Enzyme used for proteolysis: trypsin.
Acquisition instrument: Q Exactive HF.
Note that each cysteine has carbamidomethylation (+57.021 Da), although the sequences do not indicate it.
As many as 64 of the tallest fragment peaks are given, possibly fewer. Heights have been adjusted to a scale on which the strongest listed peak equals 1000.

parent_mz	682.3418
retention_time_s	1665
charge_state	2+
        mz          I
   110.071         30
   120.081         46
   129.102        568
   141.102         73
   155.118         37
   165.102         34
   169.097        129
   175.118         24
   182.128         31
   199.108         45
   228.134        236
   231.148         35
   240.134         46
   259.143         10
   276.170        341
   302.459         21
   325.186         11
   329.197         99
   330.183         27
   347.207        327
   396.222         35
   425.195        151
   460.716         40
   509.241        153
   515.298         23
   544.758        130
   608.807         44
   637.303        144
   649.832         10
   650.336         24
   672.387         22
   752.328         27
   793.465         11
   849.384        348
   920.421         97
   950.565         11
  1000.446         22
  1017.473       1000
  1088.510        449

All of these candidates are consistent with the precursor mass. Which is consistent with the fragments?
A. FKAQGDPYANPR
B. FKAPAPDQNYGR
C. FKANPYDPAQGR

Which one? B, FKAPAPDQNYGR. Matched b and y ions by option: 8 for A, 15 for B and 8 for C.

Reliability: almost certain, 99%
Ions assigned: 175.12 -> y1 +R, 509.24 -> y4 +NYG, 637.30 -> y5 +Q, 752.33 -> y6 +D, 849.38 -> y7 +P, 425.20 -> y7^2+, 920.42 -> y8 +A, 460.72 -> y8^2+, 1017.47 -> y9 +P, 1088.51 -> y10 +A, 544.76 -> y10^2+, 608.81 -> y11^2+ +K, 276.17 -> b2 +FK, 347.21 -> b3 +A, 515.30 -> b5 +PA, 1000.45 -> y9-NH3, 259.14 -> b2-NH3, 329.20 -> b3-H2O, 330.18 -> b3-NH3, 141.10 -> int(AP-CO), 169.10 -> int(AP), 240.13 -> int(APA), 120.08 -> imm. F